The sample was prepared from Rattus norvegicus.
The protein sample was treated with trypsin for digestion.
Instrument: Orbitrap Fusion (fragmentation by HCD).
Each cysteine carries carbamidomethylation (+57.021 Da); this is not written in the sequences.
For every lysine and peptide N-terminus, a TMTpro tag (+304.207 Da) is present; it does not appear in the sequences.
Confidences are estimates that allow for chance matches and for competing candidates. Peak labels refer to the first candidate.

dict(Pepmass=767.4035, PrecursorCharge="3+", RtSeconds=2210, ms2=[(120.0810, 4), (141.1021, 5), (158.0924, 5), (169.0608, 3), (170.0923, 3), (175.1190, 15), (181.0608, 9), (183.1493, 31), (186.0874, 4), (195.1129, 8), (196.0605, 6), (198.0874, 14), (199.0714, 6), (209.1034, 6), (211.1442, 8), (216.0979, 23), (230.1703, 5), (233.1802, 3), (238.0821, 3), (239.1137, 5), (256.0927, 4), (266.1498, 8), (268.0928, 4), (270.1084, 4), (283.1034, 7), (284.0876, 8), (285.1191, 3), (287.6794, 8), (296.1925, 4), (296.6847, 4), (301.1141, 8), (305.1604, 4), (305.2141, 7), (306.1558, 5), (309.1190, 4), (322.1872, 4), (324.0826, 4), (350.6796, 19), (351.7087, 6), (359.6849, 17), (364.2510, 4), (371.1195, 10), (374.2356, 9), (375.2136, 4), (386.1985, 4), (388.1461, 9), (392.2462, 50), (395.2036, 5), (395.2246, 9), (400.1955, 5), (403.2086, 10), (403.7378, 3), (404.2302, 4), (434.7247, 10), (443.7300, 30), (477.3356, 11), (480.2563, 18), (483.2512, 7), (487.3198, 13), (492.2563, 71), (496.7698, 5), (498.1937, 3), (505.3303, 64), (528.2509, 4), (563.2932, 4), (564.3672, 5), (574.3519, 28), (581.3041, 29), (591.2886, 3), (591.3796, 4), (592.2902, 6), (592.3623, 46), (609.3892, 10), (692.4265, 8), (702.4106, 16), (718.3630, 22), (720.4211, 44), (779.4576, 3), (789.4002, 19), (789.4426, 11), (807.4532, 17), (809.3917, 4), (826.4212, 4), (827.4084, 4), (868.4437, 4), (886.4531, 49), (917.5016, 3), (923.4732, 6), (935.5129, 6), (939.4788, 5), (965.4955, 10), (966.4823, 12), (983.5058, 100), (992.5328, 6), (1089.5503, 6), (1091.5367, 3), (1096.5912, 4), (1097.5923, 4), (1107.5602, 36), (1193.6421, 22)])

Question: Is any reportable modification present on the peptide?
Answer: No.

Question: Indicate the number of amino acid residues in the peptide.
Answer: Length: 19 residues.

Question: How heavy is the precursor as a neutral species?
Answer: 2299.189 Da, from (m/z − 1.00728) × 3.

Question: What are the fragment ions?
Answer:
175.12: y1 +R
322.19: y2 +F
480.26: y4 +GT
581.30: y5 +T
718.36: y6 +H
359.68: y6^2
789.40: y7 +A
395.20: y7^2
886.45: y8 +P
443.73: y8^2
983.51: y9 +P
492.26: y9^2
1096.59: y10 +L
1193.64: y11 +P
392.25: b1 +S
505.33: b2 +L
592.36: b3 +S
720.42: b4 +Q
807.45: b5 +S
935.51: b6 +Q
992.53: b7 +G
1107.56: b8 +D
939.48: b16^2
158.09: y1-NH3
305.16: y2-NH3
563.29: y5-H2O
350.68: y6-H2O^2
386.20: y7-H2O^2
868.44: y8-H2O
434.72: y8-H2O^2
965.50: y9-H2O
966.48: y9-NH3
483.25: y9-H2O^2
487.32: b2-H2O
574.35: b3-H2O
702.41: b4-H2O
789.44: b5-H2O
917.50: b6-H2O
1089.55: b8-H2O
364.25: a1
477.34: a2
564.37: a3
692.43: a4
779.46: a5
183.15: internal PL-CO
186.09: internal QG
195.11: internal PP
198.09: internal SQ-H2O
209.10: internal AH
211.14: internal PL
216.10: internal SQ
239.11: internal HT
266.15: internal PPA
270.11: internal GDP
301.11: internal QGD
306.16: internal PAH
388.15: internal SQGD
403.21: internal PPAH
120.08: imm. F
305.21: cleaved tag
1097.59: y10+i

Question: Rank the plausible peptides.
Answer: SLSQSQGDPLPPAHTGTFR 99%

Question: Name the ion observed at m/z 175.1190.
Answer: It is y1 at m/z 175.1190: the last residue (R), charge 1+.

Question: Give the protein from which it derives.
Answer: Catenin delta 2 (Ctnnd2, F1M787), residues 433 to 451.

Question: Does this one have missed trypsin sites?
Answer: No missed cleavages.

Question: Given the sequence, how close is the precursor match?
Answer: Compared with the calculated m/z (767.4033), the error amounts to +0.2 ppm.